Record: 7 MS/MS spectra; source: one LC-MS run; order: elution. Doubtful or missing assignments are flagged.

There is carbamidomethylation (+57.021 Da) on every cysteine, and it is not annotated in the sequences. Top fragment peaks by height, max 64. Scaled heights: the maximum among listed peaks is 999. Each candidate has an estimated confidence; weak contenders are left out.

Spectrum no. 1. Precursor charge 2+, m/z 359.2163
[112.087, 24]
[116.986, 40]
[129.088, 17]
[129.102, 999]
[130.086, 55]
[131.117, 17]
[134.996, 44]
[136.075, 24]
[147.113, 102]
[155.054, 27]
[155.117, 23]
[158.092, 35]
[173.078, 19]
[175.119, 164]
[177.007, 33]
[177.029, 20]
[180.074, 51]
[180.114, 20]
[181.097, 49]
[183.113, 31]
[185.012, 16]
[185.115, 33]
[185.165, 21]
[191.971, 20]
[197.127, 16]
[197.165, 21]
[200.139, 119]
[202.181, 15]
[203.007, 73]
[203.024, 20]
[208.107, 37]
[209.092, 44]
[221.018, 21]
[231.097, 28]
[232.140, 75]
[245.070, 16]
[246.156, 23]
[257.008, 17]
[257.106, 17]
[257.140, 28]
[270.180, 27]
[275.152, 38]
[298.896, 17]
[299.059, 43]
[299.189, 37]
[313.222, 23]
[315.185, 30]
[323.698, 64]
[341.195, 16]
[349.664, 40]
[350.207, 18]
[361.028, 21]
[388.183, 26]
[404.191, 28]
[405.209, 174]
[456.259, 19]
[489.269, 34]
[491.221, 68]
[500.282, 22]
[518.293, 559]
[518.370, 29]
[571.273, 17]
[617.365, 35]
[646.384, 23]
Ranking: unassigned

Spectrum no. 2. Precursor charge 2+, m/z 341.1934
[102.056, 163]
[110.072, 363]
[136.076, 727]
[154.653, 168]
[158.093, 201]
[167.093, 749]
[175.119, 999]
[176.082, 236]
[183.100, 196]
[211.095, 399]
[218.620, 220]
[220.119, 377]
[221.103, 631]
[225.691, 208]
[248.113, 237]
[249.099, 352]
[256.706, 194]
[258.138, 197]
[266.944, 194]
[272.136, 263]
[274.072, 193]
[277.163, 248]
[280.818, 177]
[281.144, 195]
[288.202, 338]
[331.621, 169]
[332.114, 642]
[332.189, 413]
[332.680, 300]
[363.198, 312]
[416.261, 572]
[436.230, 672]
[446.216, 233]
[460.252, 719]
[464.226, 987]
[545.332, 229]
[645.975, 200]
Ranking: no confident match

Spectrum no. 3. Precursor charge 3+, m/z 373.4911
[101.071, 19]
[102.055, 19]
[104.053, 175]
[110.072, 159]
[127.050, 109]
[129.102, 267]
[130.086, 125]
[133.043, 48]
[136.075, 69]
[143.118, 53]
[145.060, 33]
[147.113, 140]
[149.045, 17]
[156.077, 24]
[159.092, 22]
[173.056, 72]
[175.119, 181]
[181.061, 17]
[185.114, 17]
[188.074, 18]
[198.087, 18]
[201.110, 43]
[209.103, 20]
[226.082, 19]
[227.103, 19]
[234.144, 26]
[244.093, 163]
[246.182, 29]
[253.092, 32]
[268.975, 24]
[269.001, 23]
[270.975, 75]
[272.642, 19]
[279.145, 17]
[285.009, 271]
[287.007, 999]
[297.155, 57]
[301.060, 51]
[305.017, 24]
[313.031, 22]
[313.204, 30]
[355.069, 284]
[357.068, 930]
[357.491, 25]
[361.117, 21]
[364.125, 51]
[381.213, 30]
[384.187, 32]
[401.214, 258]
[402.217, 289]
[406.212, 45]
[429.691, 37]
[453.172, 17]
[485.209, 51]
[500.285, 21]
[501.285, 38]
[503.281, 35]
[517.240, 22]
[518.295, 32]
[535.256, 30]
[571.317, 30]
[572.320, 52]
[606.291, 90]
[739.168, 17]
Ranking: not identified

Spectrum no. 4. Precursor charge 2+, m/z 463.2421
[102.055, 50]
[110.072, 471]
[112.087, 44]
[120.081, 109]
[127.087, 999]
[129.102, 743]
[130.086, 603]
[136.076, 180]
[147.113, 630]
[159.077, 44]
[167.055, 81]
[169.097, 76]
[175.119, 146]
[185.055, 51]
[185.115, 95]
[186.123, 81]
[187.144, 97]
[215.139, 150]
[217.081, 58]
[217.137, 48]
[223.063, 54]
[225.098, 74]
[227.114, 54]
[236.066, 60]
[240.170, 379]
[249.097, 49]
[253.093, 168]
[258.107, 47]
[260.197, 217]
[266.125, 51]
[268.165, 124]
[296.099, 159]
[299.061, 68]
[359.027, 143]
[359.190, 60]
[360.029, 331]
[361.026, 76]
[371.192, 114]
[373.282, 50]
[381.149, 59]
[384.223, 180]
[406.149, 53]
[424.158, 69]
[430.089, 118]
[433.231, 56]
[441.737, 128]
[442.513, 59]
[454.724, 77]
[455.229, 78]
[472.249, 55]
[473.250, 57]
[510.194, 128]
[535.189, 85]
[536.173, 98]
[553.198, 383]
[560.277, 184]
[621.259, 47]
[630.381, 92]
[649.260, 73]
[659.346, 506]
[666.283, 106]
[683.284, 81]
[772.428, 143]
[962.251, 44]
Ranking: no reliable match

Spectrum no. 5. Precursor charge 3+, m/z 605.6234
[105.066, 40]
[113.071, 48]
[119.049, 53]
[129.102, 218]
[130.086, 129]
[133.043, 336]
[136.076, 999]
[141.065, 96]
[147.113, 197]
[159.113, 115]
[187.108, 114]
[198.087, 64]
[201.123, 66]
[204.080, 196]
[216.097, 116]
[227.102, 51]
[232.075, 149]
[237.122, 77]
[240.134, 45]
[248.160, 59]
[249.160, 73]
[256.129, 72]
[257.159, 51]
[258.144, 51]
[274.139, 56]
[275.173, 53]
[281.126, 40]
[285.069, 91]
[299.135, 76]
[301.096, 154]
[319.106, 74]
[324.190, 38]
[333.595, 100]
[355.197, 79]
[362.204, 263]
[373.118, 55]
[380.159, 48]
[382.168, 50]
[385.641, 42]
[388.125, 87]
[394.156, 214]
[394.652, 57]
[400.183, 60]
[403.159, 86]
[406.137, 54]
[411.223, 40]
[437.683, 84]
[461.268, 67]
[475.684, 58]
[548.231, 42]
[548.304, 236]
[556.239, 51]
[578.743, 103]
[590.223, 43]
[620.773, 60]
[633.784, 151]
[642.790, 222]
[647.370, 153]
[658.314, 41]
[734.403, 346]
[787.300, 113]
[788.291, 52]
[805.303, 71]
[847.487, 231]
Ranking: no reliable match

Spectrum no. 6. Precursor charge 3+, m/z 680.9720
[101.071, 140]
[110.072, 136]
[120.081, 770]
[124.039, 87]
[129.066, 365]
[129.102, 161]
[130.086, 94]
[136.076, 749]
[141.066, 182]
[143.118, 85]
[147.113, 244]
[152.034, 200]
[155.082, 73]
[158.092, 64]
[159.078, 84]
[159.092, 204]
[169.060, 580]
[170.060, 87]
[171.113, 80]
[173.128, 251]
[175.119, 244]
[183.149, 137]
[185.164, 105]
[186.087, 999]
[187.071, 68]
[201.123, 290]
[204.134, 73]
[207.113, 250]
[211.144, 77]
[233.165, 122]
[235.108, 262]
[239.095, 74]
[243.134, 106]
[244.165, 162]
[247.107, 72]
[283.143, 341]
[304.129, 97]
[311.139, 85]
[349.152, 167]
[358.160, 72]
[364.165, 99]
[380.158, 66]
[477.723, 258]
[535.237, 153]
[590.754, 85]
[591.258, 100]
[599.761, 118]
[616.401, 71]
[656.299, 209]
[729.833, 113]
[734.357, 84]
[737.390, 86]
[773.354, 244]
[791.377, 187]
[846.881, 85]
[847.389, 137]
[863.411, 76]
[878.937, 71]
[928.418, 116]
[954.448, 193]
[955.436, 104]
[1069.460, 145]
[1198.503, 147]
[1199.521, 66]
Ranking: no confident match

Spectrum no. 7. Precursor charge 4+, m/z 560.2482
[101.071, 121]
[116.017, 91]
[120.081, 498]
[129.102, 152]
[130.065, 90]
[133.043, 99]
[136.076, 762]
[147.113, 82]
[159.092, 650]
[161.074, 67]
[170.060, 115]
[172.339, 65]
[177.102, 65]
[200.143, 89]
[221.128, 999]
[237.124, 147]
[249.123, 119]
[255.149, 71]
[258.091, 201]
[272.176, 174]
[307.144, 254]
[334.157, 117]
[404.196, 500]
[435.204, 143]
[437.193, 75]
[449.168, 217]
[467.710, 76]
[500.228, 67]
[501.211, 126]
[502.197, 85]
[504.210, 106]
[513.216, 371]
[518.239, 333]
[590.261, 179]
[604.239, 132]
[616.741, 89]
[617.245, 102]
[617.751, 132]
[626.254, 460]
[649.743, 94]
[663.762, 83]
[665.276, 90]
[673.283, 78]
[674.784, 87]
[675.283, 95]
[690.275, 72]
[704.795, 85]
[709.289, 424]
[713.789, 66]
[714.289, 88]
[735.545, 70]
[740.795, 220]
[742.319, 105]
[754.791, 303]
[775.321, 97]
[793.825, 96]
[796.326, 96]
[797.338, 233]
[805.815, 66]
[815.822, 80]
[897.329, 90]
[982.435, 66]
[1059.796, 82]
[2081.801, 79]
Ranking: unknown

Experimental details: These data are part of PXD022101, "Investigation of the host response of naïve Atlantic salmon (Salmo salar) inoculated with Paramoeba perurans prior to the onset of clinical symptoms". Taxon: Salmo salar. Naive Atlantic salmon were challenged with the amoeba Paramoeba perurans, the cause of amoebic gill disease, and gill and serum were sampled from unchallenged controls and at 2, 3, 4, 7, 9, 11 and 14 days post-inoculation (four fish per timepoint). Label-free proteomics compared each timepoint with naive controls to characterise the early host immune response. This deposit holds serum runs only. The sample: material: blood serum. Enzyme used for proteolysis: trypsin. Instrument: Q Exactive (fragmentation by HCD).